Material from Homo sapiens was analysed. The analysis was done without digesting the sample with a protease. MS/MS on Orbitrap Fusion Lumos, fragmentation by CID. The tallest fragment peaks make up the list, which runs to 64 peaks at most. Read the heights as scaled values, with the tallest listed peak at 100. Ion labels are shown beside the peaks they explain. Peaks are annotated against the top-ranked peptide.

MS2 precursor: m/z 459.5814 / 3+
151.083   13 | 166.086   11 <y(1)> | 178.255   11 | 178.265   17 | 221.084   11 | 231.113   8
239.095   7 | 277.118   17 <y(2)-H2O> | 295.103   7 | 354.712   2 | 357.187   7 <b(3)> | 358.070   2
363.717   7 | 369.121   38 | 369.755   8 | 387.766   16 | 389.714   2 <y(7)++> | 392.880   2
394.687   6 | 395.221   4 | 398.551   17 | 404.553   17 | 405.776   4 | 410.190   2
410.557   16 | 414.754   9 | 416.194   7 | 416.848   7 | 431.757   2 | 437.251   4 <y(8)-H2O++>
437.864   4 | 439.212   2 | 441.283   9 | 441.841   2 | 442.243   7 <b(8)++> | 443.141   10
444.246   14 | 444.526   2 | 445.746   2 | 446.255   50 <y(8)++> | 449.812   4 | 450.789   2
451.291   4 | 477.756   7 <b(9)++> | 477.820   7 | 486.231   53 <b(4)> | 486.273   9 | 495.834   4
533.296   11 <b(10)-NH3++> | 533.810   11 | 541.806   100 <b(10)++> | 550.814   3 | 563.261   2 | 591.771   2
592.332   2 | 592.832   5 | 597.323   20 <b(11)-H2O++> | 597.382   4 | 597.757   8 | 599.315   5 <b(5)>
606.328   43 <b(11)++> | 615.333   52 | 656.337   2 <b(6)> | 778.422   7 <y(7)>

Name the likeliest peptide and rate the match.
REAELGARAKEF
Assignment confidence: 99%